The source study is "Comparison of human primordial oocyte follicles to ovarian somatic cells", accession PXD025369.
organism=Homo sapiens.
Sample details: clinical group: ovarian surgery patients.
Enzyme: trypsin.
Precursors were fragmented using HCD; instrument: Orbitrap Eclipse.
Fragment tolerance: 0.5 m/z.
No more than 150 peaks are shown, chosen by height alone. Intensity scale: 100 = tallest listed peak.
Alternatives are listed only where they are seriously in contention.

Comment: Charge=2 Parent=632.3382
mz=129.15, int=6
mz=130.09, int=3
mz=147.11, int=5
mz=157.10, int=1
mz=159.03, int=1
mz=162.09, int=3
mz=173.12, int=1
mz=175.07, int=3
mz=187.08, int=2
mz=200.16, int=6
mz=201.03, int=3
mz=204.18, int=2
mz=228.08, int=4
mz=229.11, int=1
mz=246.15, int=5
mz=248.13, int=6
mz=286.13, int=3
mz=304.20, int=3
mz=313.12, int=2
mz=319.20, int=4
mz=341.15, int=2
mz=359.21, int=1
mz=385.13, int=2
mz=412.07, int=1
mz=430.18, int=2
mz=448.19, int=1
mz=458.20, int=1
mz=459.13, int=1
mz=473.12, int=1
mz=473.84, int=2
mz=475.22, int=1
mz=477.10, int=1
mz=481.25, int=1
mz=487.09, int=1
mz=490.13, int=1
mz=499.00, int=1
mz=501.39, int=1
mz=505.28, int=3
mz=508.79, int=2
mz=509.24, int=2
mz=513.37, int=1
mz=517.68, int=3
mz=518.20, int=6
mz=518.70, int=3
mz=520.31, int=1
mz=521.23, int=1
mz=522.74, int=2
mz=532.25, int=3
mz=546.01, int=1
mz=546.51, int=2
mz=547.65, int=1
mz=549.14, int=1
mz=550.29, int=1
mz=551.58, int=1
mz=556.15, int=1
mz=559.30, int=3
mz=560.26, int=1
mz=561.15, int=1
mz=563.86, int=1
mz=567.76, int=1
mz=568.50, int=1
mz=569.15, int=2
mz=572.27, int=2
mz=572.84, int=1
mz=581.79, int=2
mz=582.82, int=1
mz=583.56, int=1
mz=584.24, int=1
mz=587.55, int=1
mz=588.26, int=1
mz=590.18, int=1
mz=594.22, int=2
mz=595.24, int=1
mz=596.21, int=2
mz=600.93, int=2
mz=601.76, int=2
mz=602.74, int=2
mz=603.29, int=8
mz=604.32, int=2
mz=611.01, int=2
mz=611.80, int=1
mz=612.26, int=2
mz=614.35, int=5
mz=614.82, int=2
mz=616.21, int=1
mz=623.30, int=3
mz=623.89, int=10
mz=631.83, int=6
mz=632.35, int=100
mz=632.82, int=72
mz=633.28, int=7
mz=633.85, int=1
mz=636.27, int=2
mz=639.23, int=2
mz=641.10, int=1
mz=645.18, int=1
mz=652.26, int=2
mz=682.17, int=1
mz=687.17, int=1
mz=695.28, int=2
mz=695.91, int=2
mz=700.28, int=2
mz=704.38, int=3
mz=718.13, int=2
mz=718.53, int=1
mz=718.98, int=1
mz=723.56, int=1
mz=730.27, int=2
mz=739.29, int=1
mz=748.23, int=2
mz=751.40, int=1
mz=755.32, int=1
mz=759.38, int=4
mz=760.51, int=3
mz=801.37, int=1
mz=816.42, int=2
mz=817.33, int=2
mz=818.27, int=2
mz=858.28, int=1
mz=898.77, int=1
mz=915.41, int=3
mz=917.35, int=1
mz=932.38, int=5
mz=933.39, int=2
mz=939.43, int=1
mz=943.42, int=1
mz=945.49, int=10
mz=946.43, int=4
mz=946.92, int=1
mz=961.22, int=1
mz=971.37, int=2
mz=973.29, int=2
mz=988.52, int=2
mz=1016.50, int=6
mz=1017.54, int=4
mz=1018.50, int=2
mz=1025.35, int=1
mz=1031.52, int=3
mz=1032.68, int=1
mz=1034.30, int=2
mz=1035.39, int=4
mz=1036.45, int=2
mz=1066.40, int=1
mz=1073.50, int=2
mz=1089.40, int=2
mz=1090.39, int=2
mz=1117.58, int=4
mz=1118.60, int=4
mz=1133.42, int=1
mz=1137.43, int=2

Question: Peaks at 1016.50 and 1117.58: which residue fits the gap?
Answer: That is a gap of 101.08, so it matches threonine (T) (residue mass 101.05).

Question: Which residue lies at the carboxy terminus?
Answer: Lysine, i.e. K.

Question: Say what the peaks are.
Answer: b8 at 945.49 | b9 at 1016.50 | y1-H2O at 129.15 | y2 at 248.13 | y9^2 at 518.20 | y1 at 147.11 | b10 at 1117.58 | y9 at 1035.39 | y3 at 319.20 | b8 M+1 at 946.43 | b10 M+1 at 1118.60 | b6 at 759.38 | p-H2O^2 at 623.30 | y5 at 505.28 | b7 at 816.42 | y6 at 652.26 | y9 M+1 at 1036.45 | b3 at 385.13 | y4-H2O at 430.18 | y7 at 751.40 | b2 at 229.11 | y4 at 448.19

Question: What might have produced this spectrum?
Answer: VERQVFGEATK
P(correct): 99%